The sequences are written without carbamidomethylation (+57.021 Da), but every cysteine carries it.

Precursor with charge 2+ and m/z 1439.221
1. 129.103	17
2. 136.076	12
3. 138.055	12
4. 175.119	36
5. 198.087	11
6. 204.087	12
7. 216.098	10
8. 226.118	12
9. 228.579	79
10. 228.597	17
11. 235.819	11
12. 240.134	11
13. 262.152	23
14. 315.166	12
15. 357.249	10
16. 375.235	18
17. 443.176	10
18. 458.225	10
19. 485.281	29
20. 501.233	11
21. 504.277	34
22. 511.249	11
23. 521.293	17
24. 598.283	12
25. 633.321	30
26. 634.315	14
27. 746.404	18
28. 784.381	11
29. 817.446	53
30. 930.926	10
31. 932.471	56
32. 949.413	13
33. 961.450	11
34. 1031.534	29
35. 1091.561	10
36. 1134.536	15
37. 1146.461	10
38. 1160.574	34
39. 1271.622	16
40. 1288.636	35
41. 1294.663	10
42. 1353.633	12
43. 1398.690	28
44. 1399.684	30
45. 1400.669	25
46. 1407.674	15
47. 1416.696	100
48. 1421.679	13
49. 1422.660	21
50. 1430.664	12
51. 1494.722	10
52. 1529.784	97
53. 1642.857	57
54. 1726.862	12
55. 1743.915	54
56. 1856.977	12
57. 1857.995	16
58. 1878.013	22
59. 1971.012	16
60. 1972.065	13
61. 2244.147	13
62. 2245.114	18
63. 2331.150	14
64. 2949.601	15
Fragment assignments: 175.119 y1 | 262.152 y2 | 375.235 y3 | 504.277 y4 | 633.321 y5 | 746.404 y6 | 817.446 y7 | 932.471 y8 | 1031.534 y9 | 1160.574 y10 | 1288.636 y11 | 1416.696 y12 | 1529.784 y13 | 1642.857 y14 | 1743.915 y15 | 1856.977 y16 | 1971.012 y17 | 2244.147 y20 | 2331.150 y21 | 634.315 b7 | 1134.536 b12 | 2245.114 b22 | 1271.622 y11-NH3 | 1398.690 y12-H2O | 1399.684 y12-NH3 | 1726.862 y15-NH3 | 458.225 b5-H2O | 198.087 internal ASG-H2O | 216.098 internal ASG | 1857.995 y16 isotope
Possible sequences:
1. SVTTSASGSENLTLIQQEVDALEELSR, 0.99
Chemical formula: C119H201N33O49; Calculated monoisotopic mass: 2876.4251 Da; Matched intensity: 63%; Bond coverage: 19 of 26; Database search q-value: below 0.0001; Organism: Homo sapiens; Observed mass: 2876.427 Da; Order taken from the database: S1-A6, G8-E10

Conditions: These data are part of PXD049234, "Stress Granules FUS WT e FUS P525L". Sample organism: Homo sapiens. The sample: material: stress granule immunoprecipitate; genotype: FUS wild type; treatment: anti-GFP pull-down (GFP-G3BP1); stress: sodium arsenite 0.5 mM. Proteolysis was carried out with trypsin. Instrument and fragmentation method: Orbitrap Exploris 480, HCD.